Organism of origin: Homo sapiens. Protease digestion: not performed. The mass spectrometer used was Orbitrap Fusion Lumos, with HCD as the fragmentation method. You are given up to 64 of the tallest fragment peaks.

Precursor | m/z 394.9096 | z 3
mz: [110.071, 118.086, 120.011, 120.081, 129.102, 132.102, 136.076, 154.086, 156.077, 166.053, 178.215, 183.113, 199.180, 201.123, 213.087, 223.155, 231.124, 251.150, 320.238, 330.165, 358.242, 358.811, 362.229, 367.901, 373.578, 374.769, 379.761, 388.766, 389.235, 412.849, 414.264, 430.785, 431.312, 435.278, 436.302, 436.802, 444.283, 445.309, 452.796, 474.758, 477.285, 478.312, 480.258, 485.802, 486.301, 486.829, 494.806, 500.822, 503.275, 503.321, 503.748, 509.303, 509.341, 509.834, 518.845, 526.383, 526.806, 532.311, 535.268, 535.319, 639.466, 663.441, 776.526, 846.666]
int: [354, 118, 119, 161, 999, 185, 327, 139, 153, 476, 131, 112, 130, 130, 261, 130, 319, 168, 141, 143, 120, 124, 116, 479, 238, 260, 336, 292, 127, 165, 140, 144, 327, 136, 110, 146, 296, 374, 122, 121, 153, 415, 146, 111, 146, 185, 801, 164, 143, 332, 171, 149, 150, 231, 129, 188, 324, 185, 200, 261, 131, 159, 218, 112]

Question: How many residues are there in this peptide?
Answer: It has 9 residues.

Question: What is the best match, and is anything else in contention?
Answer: ILRKKHLQM(ox), probability 98%

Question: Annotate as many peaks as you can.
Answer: 110.071 imm. H, 166.053 y1, 199.180 a2, 320.238 b5++, 373.578 precursor-CH4SO+++, 379.761 b6-H2O++, 388.766 b6++, 389.235 precursor-NH3+++, 436.302 b7-H2O++, 445.309 b7++, 480.258 y4-CH4SO, 500.822 b8-NH3++, 503.321 y8-CH4SO++, 509.341 b8++, 526.383 int LRKK, 526.806 y8-NH3++, 535.319 y8++, 639.466 b5, 776.526 b6

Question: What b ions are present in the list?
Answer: b5, b6, b7 and b8.